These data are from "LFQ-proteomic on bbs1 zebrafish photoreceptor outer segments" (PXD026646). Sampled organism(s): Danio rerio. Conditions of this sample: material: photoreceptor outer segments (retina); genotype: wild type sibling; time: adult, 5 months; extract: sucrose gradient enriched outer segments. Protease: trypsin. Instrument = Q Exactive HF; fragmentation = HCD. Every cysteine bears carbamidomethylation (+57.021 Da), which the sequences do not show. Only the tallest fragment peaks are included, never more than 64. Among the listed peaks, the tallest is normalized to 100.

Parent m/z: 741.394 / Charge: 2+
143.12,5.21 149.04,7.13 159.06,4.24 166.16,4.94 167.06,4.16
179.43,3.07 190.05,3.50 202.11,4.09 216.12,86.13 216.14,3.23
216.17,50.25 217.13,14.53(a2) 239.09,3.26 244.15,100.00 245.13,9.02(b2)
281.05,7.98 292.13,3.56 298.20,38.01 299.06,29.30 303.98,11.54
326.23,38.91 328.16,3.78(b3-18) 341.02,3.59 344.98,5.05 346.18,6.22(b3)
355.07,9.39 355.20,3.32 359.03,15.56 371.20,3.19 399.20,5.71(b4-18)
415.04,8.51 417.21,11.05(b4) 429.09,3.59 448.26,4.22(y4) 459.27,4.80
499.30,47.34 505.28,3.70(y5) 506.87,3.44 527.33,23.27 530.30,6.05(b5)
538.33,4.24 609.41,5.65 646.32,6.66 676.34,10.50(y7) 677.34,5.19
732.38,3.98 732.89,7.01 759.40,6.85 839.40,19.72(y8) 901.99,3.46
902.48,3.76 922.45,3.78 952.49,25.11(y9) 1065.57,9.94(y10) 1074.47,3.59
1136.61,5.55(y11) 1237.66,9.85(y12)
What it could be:
  PFTAILYGNGPGFK (confidence 99%)
Mods: none
Elemental formula: C72H104N16O18
Calculated monoisotopic mass: 1480.7715 Da
Matched intensity: 20%
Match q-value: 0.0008
Protein: Alkaline phosphatase (alpl, F1Q5B5)
Neutral mass: 1480.773 Da
Order not shown by the fragments: P1-F2, G8-N9, P11-K14